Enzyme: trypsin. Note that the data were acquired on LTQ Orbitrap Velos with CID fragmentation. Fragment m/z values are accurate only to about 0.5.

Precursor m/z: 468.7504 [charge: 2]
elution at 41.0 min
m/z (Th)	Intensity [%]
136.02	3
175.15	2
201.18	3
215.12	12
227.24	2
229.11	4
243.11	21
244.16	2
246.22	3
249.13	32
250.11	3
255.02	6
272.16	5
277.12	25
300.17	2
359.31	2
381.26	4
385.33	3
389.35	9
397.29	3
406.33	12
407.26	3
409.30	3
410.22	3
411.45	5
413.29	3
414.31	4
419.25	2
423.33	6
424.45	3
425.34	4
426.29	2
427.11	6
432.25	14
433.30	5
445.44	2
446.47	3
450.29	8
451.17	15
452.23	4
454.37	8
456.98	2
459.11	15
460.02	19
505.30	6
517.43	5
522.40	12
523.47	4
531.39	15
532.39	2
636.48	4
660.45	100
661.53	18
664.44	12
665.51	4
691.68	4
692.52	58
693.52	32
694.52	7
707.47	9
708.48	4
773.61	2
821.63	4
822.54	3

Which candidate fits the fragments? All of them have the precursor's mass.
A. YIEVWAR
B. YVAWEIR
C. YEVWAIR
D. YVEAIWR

A
Match counts for b and y ions: 10 for A, 2 for B, 3 for C and 2 for D.

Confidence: confident, 99%
Marked peaks: 175.15 = y1 +R, 246.22 = y2 +A, 432.25 = y3 +W, 531.39 = y4 +V, 660.45 = y5 +E, 277.12 = b2 +YI, 406.33 = b3 +E, 505.30 = b4 +V, 414.31 = y3-H2O, 249.13 = a2, 460.02 = precursor-H2O²⁺, 407.26 = b3 13C, 433.30 = y3 13C, 532.39 = y4 13C, 661.53 = y5 13C